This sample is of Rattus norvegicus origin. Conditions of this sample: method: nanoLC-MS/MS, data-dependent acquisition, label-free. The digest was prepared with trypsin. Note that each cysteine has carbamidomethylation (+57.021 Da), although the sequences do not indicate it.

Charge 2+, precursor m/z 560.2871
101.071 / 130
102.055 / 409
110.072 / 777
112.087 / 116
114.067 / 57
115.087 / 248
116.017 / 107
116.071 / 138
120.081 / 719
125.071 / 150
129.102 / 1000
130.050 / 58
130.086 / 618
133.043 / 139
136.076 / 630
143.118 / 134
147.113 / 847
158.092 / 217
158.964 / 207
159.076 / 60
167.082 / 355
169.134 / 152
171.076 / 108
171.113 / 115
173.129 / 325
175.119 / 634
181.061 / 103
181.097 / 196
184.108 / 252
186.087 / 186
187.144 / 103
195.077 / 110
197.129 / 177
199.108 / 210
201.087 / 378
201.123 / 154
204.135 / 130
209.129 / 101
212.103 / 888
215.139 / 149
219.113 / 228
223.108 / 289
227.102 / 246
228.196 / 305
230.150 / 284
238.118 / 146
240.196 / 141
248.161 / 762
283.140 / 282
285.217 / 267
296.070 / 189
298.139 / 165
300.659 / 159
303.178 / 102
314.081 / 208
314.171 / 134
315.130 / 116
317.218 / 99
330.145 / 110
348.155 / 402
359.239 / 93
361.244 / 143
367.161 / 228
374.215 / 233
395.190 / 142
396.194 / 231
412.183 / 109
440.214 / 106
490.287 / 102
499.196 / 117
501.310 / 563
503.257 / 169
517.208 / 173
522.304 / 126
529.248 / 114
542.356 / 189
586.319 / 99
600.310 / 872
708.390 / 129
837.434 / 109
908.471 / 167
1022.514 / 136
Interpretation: PNAEFAEITK - near certain
Mods: none | Calculated mass: 1118.5608 Da | Share of listed intensity explained: 38% | Taxon: Rattus norvegicus | Cleavage: one end was not made by the enzyme
Annotation:
* 147.113 = y1
* 248.161 = y2
* 361.244 = y3
* 490.287 = y4
* 708.390 = y6
* 837.434 = y7
* 908.471 = y8
* 1022.514 = y9
* 212.103 = b2
* 283.140 = b3
* 412.183 = b4
* 129.102 = y1-H2O
* 130.086 = y1-NH3
* 230.150 = y2-H2O
* 195.077 = b2-NH3
* 184.108 = a2
* 314.171 = internal AEI
* 315.130 = internal NAE
* 330.145 = internal AEF-H2O
* 348.155 = internal AEF
* 102.055 = imm(E)
* 120.081 = imm(F)